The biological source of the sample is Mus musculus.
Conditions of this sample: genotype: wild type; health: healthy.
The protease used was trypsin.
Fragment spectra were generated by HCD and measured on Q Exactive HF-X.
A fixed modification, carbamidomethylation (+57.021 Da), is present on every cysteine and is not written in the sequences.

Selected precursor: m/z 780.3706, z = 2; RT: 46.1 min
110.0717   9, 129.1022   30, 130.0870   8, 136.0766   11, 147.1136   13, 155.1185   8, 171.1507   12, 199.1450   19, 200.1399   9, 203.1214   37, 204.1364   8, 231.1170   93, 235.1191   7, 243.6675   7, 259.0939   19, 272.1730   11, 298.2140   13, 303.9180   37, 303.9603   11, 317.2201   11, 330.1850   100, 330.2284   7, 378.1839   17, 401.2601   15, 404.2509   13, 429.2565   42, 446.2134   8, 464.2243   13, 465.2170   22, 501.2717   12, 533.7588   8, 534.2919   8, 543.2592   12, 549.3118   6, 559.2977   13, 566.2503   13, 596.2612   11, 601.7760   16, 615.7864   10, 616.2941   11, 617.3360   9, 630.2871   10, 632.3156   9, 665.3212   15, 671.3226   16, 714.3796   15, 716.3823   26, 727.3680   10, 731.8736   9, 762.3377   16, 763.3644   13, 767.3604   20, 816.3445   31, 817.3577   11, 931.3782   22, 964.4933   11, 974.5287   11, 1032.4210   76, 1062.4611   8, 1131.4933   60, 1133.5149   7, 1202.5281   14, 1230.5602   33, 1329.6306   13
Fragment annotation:
ion	m/z
y1 +K	147.1136
y5	543.2592
y6 +S	630.2871
y8 +GE	816.3445
y9 +D	931.3782
y10 +T	1032.4210
y11 +V	1131.4933
y11++	566.2503
y12 +V	1230.5602
y12++	615.7864
y13 +V	1329.6306
y13++	665.3212
b2 +VM	231.1170
b3 +V	330.1850
b4 +V	429.2565
y1-H2O	129.1022
y1-NH3	130.0870
a2	203.1214
a4	401.2601
internal VV-CO	171.1507
internal VV	199.1450
internal VVV	298.2140
imm(H)	110.0717
Proposed peptide: VMVVVTDGESHDGSK [0.99]
Molecular formula: C64H106N18O25S
Precursor mass error: -2.0 ppm
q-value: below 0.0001
Protein: Integrin alpha-2 (Itga2, Q62469)
Residues: 274-288
Organism: Mus musculus